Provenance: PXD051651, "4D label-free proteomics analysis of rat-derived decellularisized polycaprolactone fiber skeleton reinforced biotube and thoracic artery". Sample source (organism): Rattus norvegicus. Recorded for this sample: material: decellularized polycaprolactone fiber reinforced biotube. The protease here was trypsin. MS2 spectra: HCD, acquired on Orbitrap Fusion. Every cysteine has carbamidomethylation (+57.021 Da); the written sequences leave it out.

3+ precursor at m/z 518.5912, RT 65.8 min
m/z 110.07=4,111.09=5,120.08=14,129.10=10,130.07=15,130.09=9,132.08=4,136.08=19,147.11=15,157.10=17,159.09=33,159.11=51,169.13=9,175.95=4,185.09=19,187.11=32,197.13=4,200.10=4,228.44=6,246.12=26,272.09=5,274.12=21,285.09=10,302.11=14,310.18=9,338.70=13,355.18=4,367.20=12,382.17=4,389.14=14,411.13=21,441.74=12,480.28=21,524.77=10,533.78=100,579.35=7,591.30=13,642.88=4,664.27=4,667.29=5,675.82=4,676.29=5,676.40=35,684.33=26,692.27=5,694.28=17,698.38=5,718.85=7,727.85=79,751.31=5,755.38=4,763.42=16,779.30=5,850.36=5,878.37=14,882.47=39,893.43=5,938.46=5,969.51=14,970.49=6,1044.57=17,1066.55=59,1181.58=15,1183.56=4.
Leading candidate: unknown
Measured neutral mass: 1552.752 Da